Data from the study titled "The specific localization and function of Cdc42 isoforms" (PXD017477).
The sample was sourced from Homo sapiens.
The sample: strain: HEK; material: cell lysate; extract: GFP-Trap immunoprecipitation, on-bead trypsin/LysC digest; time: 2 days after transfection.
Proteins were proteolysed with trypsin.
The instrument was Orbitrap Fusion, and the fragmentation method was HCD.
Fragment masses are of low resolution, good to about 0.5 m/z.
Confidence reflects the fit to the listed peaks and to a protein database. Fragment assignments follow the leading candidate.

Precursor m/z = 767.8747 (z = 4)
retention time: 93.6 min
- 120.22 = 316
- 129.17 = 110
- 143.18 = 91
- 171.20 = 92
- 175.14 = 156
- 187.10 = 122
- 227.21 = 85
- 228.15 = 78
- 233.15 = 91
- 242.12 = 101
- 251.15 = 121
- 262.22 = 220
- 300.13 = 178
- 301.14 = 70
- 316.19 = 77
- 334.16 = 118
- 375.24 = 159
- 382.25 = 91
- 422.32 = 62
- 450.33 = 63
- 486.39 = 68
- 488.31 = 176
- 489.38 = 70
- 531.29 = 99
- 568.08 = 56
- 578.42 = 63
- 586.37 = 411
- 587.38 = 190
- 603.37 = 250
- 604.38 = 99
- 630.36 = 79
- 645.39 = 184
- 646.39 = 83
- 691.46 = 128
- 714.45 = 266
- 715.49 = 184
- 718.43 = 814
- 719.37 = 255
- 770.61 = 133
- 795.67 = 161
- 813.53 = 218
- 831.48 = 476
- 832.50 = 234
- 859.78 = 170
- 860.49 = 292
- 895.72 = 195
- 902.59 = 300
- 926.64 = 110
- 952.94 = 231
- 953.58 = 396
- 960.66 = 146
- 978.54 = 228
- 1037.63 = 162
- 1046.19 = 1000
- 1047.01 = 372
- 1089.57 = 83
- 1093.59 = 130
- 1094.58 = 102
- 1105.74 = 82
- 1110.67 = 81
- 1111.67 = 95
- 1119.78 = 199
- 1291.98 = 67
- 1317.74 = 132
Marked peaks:
- immonium F, 120.22
- a2, 143.18
- b2, 171.20
- y1, 175.14
- b3, 242.12
- y2, 262.22
- y3, 375.24
- a5, 422.32
- b5, 450.33
- y4, 488.31
- y4 M+1, 489.38
- b6, 578.42
- y5-NH3, 586.37
- y5-NH3 M+1, 587.38
- y5, 603.37
- y5 M+1, 604.38
- b7, 691.46
- y6, 718.43
- y6 M+1, 719.37
- b16^2+, 795.67
- y7-H2O, 813.53
- y7, 831.48
- y7 M+1, 832.50
- b18^2+, 895.72
- b19^2+, 952.94
- b9, 953.58
- y8, 978.54
- b21^2+, 1046.19
- y9, 1093.59
- b22-H2O^2+, 1110.67
- b11, 1111.67
- b22^2+, 1119.78
Peptide matches:
  AVAAHQLFDASGHGLNEADADFLDDLLSR - 0.99
Modified residues: none
Chemical formula: C133H202N38O46
Theoretical neutral mass: 3067.4635 Da
Error: +2.0 ppm
Matched intensity: 63%
Organism: Homo sapiens
Precursor neutral mass: 3067.470 Da